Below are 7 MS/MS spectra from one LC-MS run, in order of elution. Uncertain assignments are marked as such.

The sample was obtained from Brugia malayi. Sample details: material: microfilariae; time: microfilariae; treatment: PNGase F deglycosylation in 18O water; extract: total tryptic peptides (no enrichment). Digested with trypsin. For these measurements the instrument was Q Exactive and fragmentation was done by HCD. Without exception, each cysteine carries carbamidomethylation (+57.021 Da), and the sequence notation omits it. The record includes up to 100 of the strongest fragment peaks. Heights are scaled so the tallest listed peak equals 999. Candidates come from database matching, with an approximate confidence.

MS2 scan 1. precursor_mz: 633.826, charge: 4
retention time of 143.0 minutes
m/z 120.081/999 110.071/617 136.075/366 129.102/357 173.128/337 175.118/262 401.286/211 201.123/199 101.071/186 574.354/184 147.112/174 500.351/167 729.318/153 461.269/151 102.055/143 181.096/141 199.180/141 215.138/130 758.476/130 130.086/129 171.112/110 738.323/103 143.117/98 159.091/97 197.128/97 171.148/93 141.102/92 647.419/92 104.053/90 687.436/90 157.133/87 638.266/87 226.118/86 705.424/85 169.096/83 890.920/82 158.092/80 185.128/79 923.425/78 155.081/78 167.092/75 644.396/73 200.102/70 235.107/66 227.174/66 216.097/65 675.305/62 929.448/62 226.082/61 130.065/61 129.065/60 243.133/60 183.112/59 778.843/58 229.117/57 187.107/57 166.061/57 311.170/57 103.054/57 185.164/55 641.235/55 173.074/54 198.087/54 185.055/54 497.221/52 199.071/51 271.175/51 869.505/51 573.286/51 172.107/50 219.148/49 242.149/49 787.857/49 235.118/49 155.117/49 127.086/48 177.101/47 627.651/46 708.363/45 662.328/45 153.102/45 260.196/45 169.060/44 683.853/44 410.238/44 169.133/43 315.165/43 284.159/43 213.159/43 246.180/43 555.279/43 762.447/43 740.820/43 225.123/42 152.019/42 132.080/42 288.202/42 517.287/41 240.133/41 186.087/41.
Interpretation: DKYDIHCDVEISVAQAILGGTVK with an M+1 precursor
Conf.: high, 90%
Theoretical neutral mass: 2530.2737 Da
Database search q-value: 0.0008
Protein's organism: Brugia malayi
Annotated peaks:
imm H: 110.071
imm Y: 136.075
y_1-H2O: 129.102
imm Q: 101.071
y_6: 574.354
y_1: 147.112
b_12-H2O++: 729.318
y_5: 461.269
imm E: 102.055
y_8: 758.476
y_1-NH3: 130.086
b_12++: 738.323
y_7: 687.436
b_10++: 638.266
b_2-H2O: 226.118
int. GGT: 216.097
int. GGT-H2O: 198.087
y_9-NH3: 869.505
b_13++: 787.857
int. GGTV: 315.165
y_2: 246.180

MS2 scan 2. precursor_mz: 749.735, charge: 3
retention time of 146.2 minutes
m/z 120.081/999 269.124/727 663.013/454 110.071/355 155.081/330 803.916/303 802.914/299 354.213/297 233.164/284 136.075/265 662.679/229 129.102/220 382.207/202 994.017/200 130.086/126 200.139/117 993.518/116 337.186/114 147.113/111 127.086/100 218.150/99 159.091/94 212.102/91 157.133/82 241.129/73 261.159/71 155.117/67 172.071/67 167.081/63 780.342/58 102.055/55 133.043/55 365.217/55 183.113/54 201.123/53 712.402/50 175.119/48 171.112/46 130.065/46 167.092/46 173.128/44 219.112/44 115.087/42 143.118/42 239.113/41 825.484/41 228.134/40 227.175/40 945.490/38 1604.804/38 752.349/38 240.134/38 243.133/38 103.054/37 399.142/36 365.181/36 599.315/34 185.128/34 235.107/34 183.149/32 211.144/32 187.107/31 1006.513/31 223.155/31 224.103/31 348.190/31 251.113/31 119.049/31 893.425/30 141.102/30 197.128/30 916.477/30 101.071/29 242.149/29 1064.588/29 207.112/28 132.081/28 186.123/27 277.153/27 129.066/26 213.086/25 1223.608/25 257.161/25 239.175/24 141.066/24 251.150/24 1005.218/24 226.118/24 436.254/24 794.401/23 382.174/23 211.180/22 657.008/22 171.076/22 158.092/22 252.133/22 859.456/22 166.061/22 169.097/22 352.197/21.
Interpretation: FLPGNIPNGLCTHILYAFAK with an M+1 precursor
Conf.: very high, 99%
Theoretical neutral mass: 2245.1718 Da
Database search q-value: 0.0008
Annotated peaks:
imm F: 120.081
int. PGN: 269.124
y_18+++ M+1: 663.013
imm H: 110.071
y_14++: 802.914
a_2: 233.164
imm Y: 136.075
y_18+++: 662.679
y_1-H2O: 129.102
int. LPGN: 382.207
y_18++ M+1: 994.017
y_1-NH3: 130.086
y_2-H2O: 200.139
y_18++: 993.518
y_1: 147.113
y_2: 218.150
b_2: 261.159
imm C(cam): 133.043
y_3: 365.217
y_3++: 183.113
y_2-NH3: 201.123
y_6: 712.402
y_7: 825.484
int. CTH: 399.142
y_5: 599.315
b_18-NH3++: 1006.513
y_3-NH3: 348.190
y_16++: 916.477
y_4: 436.254
y_14-NH3++: 794.401
int. YAF: 382.174
y_15++: 859.456
int. THI: 352.197

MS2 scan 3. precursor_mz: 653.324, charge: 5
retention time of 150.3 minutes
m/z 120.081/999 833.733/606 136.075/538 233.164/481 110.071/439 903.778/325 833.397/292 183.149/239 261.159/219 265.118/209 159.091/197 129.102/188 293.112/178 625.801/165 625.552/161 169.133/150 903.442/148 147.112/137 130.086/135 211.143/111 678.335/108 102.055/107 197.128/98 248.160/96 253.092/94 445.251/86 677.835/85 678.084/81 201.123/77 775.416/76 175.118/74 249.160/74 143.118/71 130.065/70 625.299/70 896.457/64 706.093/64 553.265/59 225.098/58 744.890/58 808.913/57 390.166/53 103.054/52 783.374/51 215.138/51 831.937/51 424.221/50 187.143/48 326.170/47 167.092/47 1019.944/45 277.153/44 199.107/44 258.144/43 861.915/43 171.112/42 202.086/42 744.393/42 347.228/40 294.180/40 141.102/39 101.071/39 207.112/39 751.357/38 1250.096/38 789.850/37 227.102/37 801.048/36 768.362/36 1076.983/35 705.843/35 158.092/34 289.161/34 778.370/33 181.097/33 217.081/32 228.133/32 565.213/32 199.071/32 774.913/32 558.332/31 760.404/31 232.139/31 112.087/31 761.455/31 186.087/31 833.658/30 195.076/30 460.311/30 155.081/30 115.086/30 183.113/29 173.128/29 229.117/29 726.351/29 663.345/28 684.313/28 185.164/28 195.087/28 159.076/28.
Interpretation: FLYEPLPVESHLDHCLHDHFNAEIVTK with an M+2 precursor
Conf.: low, 60%
Close rivals: FLYEPLPVESHLDHCLHDHFN[+0.9840]AEIVTK with an M+1 precursor (very low, 25%)
Either deamidation, or the instrument picked a heavier isotope.
Protein's organism: Brugia malayi
Annotated peaks (top candidate):
imm F: 120.081
y_21+++ M+1: 833.733
imm Y: 136.075
a_2: 233.164
imm H: 110.071
y_23+++ M+1: 903.778
y_21+++: 833.397
b_2: 261.159
y_1-H2O: 129.102
y_23+++: 903.442
y_1: 147.112
y_1-NH3: 130.086
imm E: 102.055
y_2: 248.160
b_4: 553.265
int. YEP: 390.166
y_13-H2O++: 783.374
b_3: 424.221
int. PVE: 326.170
y_3: 347.228
y_20+++: 801.048
y_4: 460.311
int. PVESHL: 663.345

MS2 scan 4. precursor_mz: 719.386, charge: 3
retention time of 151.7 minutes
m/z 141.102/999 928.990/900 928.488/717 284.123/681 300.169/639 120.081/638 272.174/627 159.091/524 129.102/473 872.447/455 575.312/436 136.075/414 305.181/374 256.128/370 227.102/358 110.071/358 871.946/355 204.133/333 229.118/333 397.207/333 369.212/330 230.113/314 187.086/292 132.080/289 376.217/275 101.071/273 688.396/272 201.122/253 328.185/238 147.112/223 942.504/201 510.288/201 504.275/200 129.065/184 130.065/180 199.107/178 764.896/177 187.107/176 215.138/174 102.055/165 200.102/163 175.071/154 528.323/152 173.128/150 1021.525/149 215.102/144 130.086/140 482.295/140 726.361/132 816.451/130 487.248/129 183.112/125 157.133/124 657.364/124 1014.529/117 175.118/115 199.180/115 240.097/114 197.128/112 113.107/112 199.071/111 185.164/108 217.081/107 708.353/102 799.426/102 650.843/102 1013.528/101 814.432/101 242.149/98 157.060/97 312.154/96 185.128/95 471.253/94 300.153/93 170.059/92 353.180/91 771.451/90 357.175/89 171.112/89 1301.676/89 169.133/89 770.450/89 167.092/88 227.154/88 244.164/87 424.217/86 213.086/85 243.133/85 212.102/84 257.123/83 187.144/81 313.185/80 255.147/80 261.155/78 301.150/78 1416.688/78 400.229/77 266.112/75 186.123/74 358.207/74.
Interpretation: LWLDVLDSSLNELEQRPK with an M+1 precursor
Conf.: very high, 99%
Theoretical neutral mass: 2154.1321 Da
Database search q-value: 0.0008
Protein's organism: Brugia malayi
Annotated peaks:
y_16++ M+1: 928.990
y_16++: 928.488
b_2: 300.169
a_2: 272.174
imm W: 159.091
y_1-H2O: 129.102
y_15++ M+1: 872.447
y_15++: 871.946
imm Q: 101.071
int. LDV: 328.185
y_1: 147.112
y_13++: 764.896
imm E: 102.055
y_4: 528.323
y_17++: 1021.525
y_1-NH3: 130.086
y_5: 657.364
y_8 M+1: 1014.529
y_12++: 708.353
y_11++: 650.843
y_8: 1013.528
y_14++: 814.432
y_6 M+1: 771.451
int. LNE: 357.175
y_6: 770.450
y_2: 244.164

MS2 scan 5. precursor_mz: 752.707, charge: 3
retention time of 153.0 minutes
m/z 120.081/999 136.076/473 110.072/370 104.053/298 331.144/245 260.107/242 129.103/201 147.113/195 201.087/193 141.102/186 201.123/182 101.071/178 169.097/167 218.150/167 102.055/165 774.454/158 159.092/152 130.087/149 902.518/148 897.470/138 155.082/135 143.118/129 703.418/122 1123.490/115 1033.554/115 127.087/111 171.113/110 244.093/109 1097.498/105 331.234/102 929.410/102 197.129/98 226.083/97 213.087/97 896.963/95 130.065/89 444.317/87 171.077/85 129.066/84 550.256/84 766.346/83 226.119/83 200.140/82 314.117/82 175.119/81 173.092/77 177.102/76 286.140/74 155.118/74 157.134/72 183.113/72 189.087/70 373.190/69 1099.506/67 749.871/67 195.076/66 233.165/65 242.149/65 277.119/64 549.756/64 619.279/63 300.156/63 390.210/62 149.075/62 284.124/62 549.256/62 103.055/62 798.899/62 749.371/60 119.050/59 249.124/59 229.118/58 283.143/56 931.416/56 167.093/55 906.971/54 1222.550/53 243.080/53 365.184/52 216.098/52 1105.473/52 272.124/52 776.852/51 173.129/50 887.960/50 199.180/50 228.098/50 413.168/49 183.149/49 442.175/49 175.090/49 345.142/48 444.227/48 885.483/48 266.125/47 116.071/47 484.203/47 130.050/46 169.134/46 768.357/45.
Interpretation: TSGFNETSVAEVMQAMQILAK with an M+1 precursor
Conf.: very high, 99%
Theoretical neutral mass: 2254.0974 Da
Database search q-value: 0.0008
Protein's organism: Brugia malayi
Annotated peaks:
imm F: 120.081
imm M: 104.053
int. MQA: 331.144
y_1-H2O: 129.103
y_1: 147.113
y_2-NH3: 201.123
imm Q: 101.071
y_2: 218.150
imm E: 102.055
y_7: 774.454
y_1-NH3: 130.087
y_8: 902.518
y_6: 703.418
b_11: 1123.490
y_9: 1033.554
y_3: 331.234
y_4: 444.317
b_2-H2O: 171.077
y_2-H2O: 200.140
b_2: 189.087
int. MQI: 373.190
int. VAE: 300.156
b_12: 1222.550
b_11-H2O: 1105.473
b_3-H2O: 228.098
int. NET: 345.142
int. AMQI: 444.227
y_8-NH3: 885.483

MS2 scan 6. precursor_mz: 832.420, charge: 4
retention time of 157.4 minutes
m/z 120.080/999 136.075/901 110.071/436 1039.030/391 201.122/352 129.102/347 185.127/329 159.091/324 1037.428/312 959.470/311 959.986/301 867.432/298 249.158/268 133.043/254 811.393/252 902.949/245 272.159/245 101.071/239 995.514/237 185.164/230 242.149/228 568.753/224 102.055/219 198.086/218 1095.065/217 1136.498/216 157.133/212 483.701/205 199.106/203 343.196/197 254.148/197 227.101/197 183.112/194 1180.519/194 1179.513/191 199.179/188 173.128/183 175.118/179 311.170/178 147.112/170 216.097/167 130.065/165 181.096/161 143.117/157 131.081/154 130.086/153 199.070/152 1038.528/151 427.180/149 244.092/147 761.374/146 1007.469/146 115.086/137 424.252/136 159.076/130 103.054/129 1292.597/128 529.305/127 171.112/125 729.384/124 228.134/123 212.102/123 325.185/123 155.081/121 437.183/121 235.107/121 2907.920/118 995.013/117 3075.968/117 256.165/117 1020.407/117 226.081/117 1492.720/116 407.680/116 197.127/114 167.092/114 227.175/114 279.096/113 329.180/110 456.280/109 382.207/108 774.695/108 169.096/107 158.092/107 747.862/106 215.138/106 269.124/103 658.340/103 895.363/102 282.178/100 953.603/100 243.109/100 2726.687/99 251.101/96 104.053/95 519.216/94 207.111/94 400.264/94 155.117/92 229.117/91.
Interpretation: LYCSQNEAAVLSALALQSIIGDYDAEERPK with an M+2 precursor
Conf.: very high, 99%
Theoretical neutral mass: 3323.6344 Da
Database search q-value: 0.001
Protein's organism: Brugia malayi
Annotated peaks:
imm Y: 136.075
y_19++ M+1: 1039.030
y_1-H2O: 129.102
b_9: 1037.428
y_15++: 867.432
a_2: 249.158
imm C(cam): 133.043
y_16++: 902.949
int. LSA: 272.159
imm Q: 101.071
y_18++ M+1: 995.514
int. AAV: 242.149
imm E: 102.055
y_20++: 1095.065
b_10: 1136.498
int. SALA: 343.196
int. LSA-H2O: 254.148
y_10 M+1: 1180.519
y_10: 1179.513
int. LQS-H2O: 311.170
y_1: 147.112
y_1-NH3: 130.086
y_19++: 1038.528
y_8: 1007.469
y_11: 1292.597
y_4: 529.305
y_6: 729.384
b_3: 437.183
y_18++: 995.013
int. ALA: 256.165
b_9-NH3: 1020.407
y_13: 1492.720
int. LQS: 329.180
y_5: 658.340
b_7: 895.363
y_3: 400.264

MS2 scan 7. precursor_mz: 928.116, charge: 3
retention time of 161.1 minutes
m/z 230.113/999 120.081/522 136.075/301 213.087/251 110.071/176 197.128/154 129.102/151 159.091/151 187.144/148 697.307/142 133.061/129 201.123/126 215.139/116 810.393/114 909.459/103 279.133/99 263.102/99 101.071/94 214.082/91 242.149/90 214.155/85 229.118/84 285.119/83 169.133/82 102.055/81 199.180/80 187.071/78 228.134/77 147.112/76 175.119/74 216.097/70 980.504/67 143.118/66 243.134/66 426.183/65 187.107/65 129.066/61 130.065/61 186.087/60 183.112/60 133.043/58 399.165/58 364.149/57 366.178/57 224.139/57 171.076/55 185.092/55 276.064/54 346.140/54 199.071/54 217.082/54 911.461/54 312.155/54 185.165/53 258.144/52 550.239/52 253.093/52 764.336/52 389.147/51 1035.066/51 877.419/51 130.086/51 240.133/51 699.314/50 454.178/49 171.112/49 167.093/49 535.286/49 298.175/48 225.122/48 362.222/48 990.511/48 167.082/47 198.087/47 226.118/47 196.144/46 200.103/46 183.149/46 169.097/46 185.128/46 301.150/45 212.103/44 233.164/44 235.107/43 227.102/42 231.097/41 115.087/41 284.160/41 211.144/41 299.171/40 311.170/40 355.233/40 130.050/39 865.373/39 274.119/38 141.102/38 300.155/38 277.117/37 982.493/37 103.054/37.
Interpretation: FDTLCDLYDTLTITQAVIFCNTR with an M+2 precursor
Conf.: high, 90%
Theoretical neutral mass: 2779.3197 Da
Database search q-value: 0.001
Protein's organism: Brugia malayi
Annotated peaks:
imm F: 120.081
imm Y: 136.075
y_5: 697.307
y_6: 810.393
y_7: 909.459
b_2: 263.102
imm Q: 101.071
y_1: 175.119
y_8: 980.504
imm C(cam): 133.043
b_3: 364.149
b_3-H2O: 346.140
y_4: 550.239
a_2: 235.107
b_7: 865.373